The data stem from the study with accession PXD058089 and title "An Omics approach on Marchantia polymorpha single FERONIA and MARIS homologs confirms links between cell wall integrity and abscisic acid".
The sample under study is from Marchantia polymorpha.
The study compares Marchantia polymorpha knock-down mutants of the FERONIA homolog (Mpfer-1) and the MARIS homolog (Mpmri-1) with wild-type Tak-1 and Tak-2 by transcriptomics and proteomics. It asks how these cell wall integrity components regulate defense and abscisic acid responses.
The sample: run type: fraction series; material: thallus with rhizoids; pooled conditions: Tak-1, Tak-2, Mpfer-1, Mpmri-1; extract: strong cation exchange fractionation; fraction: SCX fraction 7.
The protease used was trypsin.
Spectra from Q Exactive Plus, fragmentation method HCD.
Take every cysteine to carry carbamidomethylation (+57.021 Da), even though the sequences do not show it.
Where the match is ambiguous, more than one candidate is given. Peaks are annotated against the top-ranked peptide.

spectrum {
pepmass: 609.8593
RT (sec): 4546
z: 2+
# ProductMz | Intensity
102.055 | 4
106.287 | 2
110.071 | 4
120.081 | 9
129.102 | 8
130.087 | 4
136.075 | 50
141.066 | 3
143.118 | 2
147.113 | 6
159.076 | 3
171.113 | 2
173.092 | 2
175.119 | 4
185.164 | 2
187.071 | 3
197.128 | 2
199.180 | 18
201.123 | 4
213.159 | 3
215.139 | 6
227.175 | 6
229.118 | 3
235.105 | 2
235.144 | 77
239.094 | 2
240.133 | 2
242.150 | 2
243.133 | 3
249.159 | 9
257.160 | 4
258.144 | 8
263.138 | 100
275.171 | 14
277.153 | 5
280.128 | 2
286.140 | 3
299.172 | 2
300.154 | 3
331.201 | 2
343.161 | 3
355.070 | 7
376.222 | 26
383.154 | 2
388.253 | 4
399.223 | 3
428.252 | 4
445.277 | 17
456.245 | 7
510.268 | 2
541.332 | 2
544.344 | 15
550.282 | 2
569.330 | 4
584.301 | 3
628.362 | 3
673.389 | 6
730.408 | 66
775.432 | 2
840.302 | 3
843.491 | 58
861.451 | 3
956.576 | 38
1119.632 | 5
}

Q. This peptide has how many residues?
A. Number of residues: 11.

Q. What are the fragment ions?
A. 147.113 -> y1+ +K, 275.171 -> y2+ +Q, 388.253 -> y3+ +I, 445.277 -> y4+ +G, 544.344 -> y5+ +V, 673.389 -> y6+ +E, 730.408 -> y7+ +G, 843.491 -> y8+ +I, 956.576 -> y9+ +I, 1119.632 -> y10+ +Y, 263.138 -> b2+ +VY, 376.222 -> b3+ +I, 129.102 -> y1-H2O+, 130.087 -> y1-NH3+, 257.160 -> y2-H2O+, 258.144 -> y2-NH3+, 428.252 -> y4-NH3+, 235.144 -> a2+, 143.118 -> internal IG-CO, 159.076 -> internal GE-CO, 171.113 -> internal IG, 187.071 -> internal GE, 199.180 -> internal II-CO, 201.123 -> internal EV-CO, 227.175 -> internal II, 229.118 -> internal EV, 242.150 -> internal IQ, 249.159 -> internal YI-CO, 277.153 -> internal YI, 286.140 -> internal GEV, 299.172 -> internal GIQ, 300.154 -> internal IGE, 343.161 -> internal GEVG, 399.223 -> internal IGEV, 102.055 -> imm(E), 136.075 -> imm(Y)

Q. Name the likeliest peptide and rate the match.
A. VYIIGEVGIQK (prob. 0.99)

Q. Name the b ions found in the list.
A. b2 and b3.

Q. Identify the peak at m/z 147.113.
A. Peak at m/z 147.113, assigned y1+: the last residue (K), charge 1+.

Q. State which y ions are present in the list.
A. y1, y2, y3, y4, y5, y6, y7, y8, y9 and y10.

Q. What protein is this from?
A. phosphoglycolate phosphatase (Mp_1g26280, A0AAF6AUG4), residues 181 to 191; the same sequence is also encoded elsewhere (other genes: 1).